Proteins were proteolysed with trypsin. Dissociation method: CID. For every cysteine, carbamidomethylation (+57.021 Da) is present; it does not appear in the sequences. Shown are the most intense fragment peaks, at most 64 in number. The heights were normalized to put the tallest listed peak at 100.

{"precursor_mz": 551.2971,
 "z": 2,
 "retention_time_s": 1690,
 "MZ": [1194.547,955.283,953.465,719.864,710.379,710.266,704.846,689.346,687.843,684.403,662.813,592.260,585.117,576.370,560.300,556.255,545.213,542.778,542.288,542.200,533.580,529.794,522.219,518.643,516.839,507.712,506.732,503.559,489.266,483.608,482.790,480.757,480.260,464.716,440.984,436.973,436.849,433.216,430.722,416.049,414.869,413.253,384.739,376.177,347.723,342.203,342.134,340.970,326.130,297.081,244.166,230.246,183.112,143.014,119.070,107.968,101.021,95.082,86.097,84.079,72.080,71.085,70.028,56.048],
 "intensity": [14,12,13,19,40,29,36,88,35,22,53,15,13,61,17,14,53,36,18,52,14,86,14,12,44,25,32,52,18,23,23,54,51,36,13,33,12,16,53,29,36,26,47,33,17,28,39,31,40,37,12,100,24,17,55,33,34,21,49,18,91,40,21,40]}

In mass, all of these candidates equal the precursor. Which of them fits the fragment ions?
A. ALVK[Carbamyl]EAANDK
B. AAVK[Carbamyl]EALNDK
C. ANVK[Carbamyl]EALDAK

The peptide is AAVK[Carbamyl]EALNDK (B). Match counts for b and y ions: 1 for A, 8 for B and 0 for C.

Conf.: 90%
What each peak is: 376.177 is y3 +NDK | 489.266 is y4 +L | 560.300 is y5 +A | 689.346 is y6 +E | 430.722 is y7(2+) +K[Carbamyl] | 480.260 is y8(2+) +V | 413.253 is b4 | 542.288 is b5 +E | 542.778 is prec-17(2+) | 72.080 is Imm-V | 86.097 is Imm-L/I | 480.757 is y8(2+) M+1